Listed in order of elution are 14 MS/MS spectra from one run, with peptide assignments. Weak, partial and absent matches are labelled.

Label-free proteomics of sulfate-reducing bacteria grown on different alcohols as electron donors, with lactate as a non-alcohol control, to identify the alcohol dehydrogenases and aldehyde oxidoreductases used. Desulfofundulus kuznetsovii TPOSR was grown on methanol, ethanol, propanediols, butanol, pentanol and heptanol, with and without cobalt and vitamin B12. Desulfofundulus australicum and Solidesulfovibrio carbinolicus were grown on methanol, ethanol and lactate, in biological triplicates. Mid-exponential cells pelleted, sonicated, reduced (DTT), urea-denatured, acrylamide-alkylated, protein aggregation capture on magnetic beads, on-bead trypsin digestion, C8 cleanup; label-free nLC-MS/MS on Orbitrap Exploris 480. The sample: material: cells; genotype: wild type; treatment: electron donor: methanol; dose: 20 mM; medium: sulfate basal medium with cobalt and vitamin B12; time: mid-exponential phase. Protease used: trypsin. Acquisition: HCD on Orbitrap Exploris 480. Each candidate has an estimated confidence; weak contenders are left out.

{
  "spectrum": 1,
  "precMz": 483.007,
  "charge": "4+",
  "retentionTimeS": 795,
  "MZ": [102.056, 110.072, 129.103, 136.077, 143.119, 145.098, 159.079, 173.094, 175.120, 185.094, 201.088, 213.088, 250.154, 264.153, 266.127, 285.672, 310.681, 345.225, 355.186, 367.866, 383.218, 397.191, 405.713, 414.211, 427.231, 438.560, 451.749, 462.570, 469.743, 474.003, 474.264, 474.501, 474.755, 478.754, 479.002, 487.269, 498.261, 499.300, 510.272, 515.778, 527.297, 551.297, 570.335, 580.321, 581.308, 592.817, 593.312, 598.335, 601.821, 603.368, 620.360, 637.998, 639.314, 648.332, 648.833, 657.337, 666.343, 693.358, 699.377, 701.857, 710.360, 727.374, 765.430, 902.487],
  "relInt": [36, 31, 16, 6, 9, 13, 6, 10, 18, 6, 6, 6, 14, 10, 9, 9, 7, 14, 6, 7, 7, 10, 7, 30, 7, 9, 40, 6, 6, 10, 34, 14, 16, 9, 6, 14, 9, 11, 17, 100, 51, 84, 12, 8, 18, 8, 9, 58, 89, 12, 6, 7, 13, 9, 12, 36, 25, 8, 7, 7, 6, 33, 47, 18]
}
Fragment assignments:
175.120 y1
345.225 y3
765.430 y6
383.218 y6(2+)
902.487 y7
451.749 y7(2+)
487.269 y8(2+)
515.778 y9(2+)
551.297 y10(2+)
367.866 y10(3+)
601.821 y11(2+)
666.343 y12(2+)
701.857 y13(2+)
414.211 b3
527.297 b4
264.153 b4(2+)
598.335 b5
727.374 b6
592.817 y11-H2O(2+)
593.312 y11-NH3(2+)
657.337 y12-H2O(2+)
510.272 b4-NH3
580.321 b5-H2O
581.308 b5-NH3
355.186 b6-H2O(2+)
405.713 b7-H2O(2+)
469.743 b9-H2O(2+)
499.300 a4
570.335 a5
478.754 precursor-NH3(4+)
145.098 int. TA-CO
173.094 int. TA
201.088 int. AE
266.127 int. GAH
102.056 imm. E
110.072 imm. H
136.077 imm. Y
479.002 precursor-NH3(4+) iso1
Candidate: QRELAETAGAHYKEVAR
Match probability: 99%

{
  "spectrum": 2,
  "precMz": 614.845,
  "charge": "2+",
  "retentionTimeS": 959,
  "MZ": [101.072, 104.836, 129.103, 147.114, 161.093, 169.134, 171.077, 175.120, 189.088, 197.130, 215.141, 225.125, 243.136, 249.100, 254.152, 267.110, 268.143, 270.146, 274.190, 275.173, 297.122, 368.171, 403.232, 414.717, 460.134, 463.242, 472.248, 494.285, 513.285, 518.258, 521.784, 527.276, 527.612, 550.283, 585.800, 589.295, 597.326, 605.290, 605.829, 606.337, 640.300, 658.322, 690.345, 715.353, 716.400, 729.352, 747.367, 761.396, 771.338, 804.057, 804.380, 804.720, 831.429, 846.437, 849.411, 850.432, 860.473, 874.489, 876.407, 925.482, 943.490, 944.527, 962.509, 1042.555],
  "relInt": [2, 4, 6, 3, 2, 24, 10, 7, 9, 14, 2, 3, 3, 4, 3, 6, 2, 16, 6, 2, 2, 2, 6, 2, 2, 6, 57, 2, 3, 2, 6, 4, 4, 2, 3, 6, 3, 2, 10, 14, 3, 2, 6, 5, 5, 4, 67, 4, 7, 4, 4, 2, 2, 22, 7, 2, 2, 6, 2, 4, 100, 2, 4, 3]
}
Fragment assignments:
175.120 y1
716.400 y7
831.429 y8
944.527 y9
513.285 b4
268.143 b2-NH3
101.072 a1
605.829 precursor-H2O(2+)
606.337 precursor-NH3(2+)
Candidate: QRLDAALTQGR
Match probability: 90%
Likely interfering peptide: STVPVGTADEVR [z=2] - b2 189.088, y2 274.190, y3 403.232, y4 518.258, y5 589.295, y6 690.345, y7 747.367, y8 846.437, y9 943.490, y10 1042.555

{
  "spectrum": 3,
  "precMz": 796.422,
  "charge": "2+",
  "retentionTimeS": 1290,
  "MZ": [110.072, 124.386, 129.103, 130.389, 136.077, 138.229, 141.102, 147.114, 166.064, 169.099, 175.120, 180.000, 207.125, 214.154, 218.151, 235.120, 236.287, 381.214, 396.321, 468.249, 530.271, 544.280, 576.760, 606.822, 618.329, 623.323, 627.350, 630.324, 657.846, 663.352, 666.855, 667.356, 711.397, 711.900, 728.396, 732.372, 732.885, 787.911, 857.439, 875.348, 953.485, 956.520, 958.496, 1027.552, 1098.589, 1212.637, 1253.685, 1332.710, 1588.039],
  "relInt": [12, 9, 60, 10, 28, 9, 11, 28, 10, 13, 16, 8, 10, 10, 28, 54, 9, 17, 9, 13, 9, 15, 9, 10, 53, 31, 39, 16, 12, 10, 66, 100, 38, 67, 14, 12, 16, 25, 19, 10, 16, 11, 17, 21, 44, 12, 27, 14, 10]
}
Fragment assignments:
147.114 y1
218.151 y2
381.214 y3
544.280 y4
728.396 y6
857.439 y7
956.520 y8
1027.552 y9
1098.589 y10
618.329 y11(2+)
1332.710 y12
666.855 y12(2+)
732.372 y13(2+)
468.249 b9(2+)
129.103 y1-H2O
657.846 y12-H2O(2+)
787.911 precursor-NH3(2+)
110.072 imm. H
136.077 imm. Y
667.356 y12(2+) iso1
Candidate: KMPHAAVEAIYYAK
Match probability: 99%

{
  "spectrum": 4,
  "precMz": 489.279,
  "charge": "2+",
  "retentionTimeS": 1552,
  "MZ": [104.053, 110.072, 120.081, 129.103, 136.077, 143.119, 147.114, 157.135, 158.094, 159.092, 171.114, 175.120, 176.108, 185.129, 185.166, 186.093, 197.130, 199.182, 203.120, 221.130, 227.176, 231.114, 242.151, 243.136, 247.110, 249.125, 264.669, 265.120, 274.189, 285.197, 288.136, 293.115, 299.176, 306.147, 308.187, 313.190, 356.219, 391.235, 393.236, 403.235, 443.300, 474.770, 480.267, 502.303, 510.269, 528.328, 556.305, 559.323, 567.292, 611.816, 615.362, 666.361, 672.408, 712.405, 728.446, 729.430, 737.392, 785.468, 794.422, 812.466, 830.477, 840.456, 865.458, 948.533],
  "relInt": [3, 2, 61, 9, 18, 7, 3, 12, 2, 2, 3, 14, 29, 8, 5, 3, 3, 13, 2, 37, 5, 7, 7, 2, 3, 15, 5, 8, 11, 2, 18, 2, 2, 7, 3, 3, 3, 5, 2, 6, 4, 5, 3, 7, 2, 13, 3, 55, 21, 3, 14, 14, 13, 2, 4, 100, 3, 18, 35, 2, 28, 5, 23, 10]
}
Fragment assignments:
175.120 y1
274.189 y2
403.235 y3
502.303 y4
559.323 y5
672.408 y6
729.430 y7
830.477 y8
249.125 b2
306.147 b3
158.094 y1-NH3
712.405 y7-NH3
812.466 y8-H2O
231.114 b2-H2O
288.136 b3-H2O
221.130 a2
480.267 precursor-H2O(2+)
143.119 int. GL-CO
171.114 int. GL
120.081 imm. F
Candidate: FTGLGVEVR
Match probability: 99%
Likely interfering peptide: IAGAVGFSTR [z=2] - b2 185.129, b3 242.151, b4 313.190, y4 510.269, y5 567.292, y6 666.361, y8 794.422, y9 865.458

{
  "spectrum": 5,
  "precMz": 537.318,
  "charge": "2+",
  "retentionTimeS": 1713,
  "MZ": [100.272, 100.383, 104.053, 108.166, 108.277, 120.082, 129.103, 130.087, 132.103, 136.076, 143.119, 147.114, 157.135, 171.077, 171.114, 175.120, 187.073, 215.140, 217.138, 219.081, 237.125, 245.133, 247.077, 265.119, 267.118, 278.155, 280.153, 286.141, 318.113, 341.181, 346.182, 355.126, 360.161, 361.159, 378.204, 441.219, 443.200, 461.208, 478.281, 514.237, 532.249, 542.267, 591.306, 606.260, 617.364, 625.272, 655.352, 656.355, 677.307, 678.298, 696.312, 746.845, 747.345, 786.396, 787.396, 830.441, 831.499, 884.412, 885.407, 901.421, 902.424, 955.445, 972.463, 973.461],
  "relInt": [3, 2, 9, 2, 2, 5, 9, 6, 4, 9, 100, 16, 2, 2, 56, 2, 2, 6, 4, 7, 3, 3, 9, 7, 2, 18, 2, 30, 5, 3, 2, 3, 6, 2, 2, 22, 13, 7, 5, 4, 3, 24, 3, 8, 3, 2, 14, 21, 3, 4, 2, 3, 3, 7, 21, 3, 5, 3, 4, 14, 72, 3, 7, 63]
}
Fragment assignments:
175.120 y1
617.364 y5
831.499 y7
215.140 a2
Candidate: LETLLTEVR
Match probability: 55%
Likely interfering peptide: VADMLTYMK [z=2] - y1 147.114, b2 171.114, y2 278.155, b3 286.141, y3 441.219, y4 542.267, y5 655.352, y7 901.421

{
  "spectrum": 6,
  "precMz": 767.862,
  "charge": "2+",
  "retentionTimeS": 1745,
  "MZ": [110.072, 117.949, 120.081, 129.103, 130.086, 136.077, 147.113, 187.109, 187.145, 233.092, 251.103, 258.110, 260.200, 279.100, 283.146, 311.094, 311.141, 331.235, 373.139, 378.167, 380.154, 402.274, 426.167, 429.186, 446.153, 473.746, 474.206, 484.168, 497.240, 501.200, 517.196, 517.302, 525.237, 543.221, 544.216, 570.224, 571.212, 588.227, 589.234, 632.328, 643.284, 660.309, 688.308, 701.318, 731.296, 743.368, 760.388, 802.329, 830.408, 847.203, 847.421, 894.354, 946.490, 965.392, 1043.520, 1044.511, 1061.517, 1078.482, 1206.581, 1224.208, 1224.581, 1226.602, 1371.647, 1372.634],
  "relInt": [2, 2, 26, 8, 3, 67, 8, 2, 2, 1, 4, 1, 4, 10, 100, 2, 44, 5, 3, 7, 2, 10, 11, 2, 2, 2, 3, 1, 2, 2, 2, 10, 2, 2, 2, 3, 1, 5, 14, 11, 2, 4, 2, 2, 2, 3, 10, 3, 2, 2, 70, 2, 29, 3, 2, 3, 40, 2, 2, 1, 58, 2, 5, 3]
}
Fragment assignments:
147.113 y1
260.200 y2
331.235 y3
402.274 y4
517.302 y5
632.328 y6
760.388 y7
847.421 y8
946.490 y9
473.746 y9(2+)
1061.517 y10
1224.581 y11
1371.647 y12
311.141 b2
474.206 b3
589.234 b4
688.308 b5
129.103 y1-H2O
130.086 y1-NH3
743.368 y7-NH3
1206.581 y11-H2O
283.146 a2
660.309 a5
187.109 int. VS
251.103 int. YD-CO
258.110 int. DAA
279.100 int. YD
373.139 int. DDAA
378.167 int. YDV
426.167 int. FYD
446.153 int. SQDD
525.237 int. FYDV
120.081 imm. F
136.077 imm. Y
Candidate: YFYDVSQDDAALK
Match probability: 99%

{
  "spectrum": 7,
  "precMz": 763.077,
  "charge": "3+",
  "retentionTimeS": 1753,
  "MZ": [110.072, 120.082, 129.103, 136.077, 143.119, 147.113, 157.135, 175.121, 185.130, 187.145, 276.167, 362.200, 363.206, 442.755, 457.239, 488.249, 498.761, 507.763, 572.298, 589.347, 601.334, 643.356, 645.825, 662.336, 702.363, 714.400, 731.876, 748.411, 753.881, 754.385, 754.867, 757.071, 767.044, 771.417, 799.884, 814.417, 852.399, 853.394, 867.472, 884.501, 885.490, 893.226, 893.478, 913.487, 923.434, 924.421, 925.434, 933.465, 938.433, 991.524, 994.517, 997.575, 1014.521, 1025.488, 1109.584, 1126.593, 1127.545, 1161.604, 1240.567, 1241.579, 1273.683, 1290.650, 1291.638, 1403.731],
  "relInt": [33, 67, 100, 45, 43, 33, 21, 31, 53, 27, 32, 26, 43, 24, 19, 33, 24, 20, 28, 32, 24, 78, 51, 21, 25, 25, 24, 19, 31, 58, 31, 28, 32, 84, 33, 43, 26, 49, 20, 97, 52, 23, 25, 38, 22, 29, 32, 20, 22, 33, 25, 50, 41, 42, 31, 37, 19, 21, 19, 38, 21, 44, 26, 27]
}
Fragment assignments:
147.113 y1
643.356 y6
771.417 y7
884.501 y8
442.755 y8(2+)
997.575 y9
1273.683 y11
814.417 b7
913.487 b8
457.239 b8(2+)
1014.521 b9
507.763 b9(2+)
1161.604 b10
1290.650 b11
645.825 b11(2+)
1403.731 b12
702.363 b12(2+)
129.103 y1-H2O
754.385 y7-NH3
867.472 y8-NH3
1109.584 y10-NH3
498.761 b9-H2O(2+)
572.298 b10-H2O(2+)
187.145 a2
885.490 a8
757.071 precursor-H2O(3+)
120.082 imm. F
Candidate: TLREGEQVTFEILQGERGPK
Match probability: 90%

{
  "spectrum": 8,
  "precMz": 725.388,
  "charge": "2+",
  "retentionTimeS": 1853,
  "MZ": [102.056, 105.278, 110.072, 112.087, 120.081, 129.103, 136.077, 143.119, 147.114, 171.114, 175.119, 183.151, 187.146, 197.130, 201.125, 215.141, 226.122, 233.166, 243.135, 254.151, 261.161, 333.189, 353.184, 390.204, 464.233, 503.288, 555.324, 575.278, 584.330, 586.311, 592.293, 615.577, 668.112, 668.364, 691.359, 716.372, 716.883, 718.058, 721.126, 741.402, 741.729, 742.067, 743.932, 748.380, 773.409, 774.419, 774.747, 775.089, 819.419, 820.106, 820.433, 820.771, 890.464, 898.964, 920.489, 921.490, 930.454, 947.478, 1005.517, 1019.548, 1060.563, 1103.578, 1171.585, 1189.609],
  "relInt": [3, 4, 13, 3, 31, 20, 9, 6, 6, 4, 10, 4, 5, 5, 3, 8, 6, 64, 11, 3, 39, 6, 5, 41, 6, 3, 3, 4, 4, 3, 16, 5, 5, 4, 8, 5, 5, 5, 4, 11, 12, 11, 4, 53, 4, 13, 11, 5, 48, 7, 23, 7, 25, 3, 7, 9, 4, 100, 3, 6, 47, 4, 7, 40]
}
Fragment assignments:
175.119 y1
333.189 y3
464.233 y4
592.293 y5
691.359 y6
748.380 y7
819.419 y8
890.464 y9
947.478 y10
1060.563 y11
1189.609 y12
261.161 b2
390.204 b3
503.288 b4
930.454 y10-NH3
1171.585 y12-H2O
741.402 b8-H2O
233.166 a2
716.372 precursor-H2O(2+)
143.119 int. LG-CO
171.114 int. LG
215.141 int. IE-CO
243.135 int. IE
102.056 imm. E
112.087 imm. R-NH3
120.081 imm. F
Candidate: FIELGAAGVQMGTR
Match probability: 99%

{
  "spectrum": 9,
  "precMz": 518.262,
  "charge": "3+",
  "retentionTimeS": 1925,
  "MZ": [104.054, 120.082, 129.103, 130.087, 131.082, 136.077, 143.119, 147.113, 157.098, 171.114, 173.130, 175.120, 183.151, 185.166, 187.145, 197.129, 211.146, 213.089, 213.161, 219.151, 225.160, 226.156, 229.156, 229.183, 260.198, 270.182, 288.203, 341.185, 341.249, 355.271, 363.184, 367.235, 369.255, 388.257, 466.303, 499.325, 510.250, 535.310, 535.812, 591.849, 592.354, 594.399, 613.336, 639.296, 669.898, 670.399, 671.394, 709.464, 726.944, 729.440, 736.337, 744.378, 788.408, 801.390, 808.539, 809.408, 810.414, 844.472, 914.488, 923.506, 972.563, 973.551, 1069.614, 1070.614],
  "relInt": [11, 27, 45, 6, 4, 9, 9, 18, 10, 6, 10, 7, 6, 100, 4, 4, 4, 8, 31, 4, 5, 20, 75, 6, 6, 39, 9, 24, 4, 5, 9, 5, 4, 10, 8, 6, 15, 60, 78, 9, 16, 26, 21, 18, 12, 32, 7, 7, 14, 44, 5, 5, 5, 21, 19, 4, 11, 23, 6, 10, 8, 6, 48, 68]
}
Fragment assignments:
175.120 y1
363.184 y3
510.250 y4
639.296 y5
809.408 y7
613.336 b5
744.378 b6
801.390 b7
914.488 b8
104.054 imm. M
120.082 imm. F
Candidate: RVLEDMGLEFGMR
Match probability: 90%
Likely interfering peptide: VLGVIPKDPLMGAIK [z=3] - y1 147.113, b2 213.161, y2 260.198, b3 270.182, b4 369.255, y4 388.257, y7 729.440, y8 844.472, y9 972.563, y10 1069.614

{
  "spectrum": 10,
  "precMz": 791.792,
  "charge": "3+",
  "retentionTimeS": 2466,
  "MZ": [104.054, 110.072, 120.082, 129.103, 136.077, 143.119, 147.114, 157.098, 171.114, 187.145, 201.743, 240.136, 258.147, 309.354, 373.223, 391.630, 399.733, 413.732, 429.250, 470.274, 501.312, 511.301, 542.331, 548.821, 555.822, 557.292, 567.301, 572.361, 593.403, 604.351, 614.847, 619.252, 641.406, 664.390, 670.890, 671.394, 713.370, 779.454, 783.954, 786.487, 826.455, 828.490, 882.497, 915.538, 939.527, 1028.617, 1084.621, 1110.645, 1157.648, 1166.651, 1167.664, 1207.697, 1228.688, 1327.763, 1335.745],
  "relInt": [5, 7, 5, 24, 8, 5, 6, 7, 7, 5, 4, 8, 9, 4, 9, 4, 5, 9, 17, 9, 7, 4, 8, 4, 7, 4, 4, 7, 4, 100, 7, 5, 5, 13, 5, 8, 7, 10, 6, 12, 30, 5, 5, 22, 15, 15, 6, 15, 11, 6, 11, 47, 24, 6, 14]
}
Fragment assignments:
147.114 y1
429.250 y4
542.331 y5
641.406 y6
1110.645 y10
555.822 y10(2+)
1207.697 y11
604.351 y11(2+)
1335.745 y13
713.370 b7
826.455 b8
413.732 b8(2+)
939.527 b9
470.274 b9(2+)
129.103 y1-H2O
258.147 y2-NH3
511.301 b10-NH3(2+)
143.119 int. VA-CO
157.098 int. VG
171.114 int. VA
567.301 int. PPMLQ
593.403 int. PVALIV
104.054 imm. M
Candidate: GEKMPVALIVGAPPMLQVIGPQK
Match probability: 90%

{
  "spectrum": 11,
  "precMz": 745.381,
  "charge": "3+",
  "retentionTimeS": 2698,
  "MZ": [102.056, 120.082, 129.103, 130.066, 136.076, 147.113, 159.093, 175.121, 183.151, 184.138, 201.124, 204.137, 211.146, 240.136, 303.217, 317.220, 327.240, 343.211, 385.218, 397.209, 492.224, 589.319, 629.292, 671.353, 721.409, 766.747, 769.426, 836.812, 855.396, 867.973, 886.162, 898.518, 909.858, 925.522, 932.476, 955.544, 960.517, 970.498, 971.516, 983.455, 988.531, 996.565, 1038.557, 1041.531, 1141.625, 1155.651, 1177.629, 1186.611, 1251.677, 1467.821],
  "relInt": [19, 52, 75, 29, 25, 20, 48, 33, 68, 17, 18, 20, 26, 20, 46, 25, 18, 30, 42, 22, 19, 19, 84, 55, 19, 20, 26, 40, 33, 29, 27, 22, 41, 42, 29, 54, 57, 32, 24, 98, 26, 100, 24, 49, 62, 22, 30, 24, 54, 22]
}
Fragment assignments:
175.121 y1
671.353 y5
970.498 y8
1041.531 y9
1251.677 y11
629.292 b5
855.396 b7
983.455 b8
492.224 b8(2+)
397.209 int. PIAD
102.056 imm. E
136.076 imm. Y
Candidate: RLEDDPEQPIADAIGYYLR
Match probability: 90%
Likely interfering peptide: DFGVRPLIGWVAGVHLSDLGK [z=3] - y1 147.113, y3 317.220, y7 769.426, b8 898.518, b9 955.544, b10 1141.625, b14 1467.821

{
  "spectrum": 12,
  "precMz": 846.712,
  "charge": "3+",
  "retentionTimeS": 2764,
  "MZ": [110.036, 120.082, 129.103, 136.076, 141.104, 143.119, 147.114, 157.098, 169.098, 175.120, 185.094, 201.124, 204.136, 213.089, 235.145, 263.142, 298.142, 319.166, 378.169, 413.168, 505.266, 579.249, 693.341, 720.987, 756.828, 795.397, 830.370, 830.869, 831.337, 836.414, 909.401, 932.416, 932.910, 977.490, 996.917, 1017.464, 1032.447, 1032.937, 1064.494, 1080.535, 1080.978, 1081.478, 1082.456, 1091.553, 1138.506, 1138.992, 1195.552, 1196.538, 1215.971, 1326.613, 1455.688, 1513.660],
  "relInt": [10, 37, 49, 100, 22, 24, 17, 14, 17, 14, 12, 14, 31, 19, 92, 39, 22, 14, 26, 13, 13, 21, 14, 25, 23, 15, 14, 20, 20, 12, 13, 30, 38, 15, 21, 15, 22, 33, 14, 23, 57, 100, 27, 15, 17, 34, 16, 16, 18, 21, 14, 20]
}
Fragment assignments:
147.114 y1
204.136 y2
319.166 y3
579.249 y5
1195.552 y10
756.828 y13(2+)
830.370 y14(2+)
932.416 y16(2+)
1032.447 y18(2+)
1080.978 y19(2+)
720.987 y19(3+)
263.142 b2
378.169 b3
129.103 y1-H2O
235.145 a2
141.104 int. PA-CO
169.098 int. PA
185.094 int. DP-CO
213.089 int. DP
298.142 int. PAE
413.168 int. DPAE
120.082 imm. F
136.076 imm. Y
830.869 y14(2+) iso1
932.910 y16(2+) iso1
1081.478 y19(2+) iso1
Candidate: VYDPAEGFFGEMDMEKLMEDGK
Match probability: 90%

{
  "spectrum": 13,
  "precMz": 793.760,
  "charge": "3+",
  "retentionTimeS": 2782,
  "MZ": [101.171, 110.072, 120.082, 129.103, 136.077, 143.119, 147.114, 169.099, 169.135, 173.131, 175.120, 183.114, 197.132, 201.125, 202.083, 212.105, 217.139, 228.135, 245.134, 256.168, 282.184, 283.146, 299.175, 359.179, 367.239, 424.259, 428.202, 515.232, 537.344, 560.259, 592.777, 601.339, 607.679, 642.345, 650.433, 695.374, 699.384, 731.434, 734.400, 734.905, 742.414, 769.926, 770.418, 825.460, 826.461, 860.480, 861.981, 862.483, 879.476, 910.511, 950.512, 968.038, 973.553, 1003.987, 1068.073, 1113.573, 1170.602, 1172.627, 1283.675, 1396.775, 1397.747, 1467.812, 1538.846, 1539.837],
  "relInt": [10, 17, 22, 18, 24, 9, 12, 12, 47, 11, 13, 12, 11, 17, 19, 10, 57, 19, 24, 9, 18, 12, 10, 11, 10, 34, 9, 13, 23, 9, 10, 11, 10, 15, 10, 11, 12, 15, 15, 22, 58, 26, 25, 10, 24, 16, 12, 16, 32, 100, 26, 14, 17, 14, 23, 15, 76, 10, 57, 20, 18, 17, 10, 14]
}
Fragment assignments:
175.120 y1
742.414 y6
879.476 y7
950.512 y8
1113.573 y9
1170.602 y10
1283.675 y11
642.345 y11(2+)
1396.775 y12
1467.812 y13
734.400 y13(2+)
1538.846 y14
769.926 y14(2+)
826.461 y15(2+)
861.981 y16(2+)
910.511 y17(2+)
1068.073 y20(2+)
245.134 b2
359.179 b3
560.259 b5
428.202 b4-H2O
217.139 a2
169.099 int. PA
202.083 int. NS
212.105 int. NP
256.168 int. ALA
282.184 int. PAL
424.259 int. PALAA
537.344 int. PALAAI
110.072 imm. H
136.077 imm. Y
734.905 y13(2+) iso1
862.483 y16(2+) iso1
1539.837 y14 iso1
Candidate: LMNSNPALAAILGYAHPDELLR
Match probability: 99%

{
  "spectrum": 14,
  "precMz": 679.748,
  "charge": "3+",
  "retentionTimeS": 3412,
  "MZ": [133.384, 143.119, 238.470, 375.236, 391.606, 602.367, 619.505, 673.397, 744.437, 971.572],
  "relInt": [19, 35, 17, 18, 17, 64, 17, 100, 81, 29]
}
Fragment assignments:
375.236 y3
602.367 y6
673.397 y7
744.437 y8
971.572 y10
143.119 a2
Candidate: AVGLIGLTEIVNLAAGAVLSR
Match probability: 90%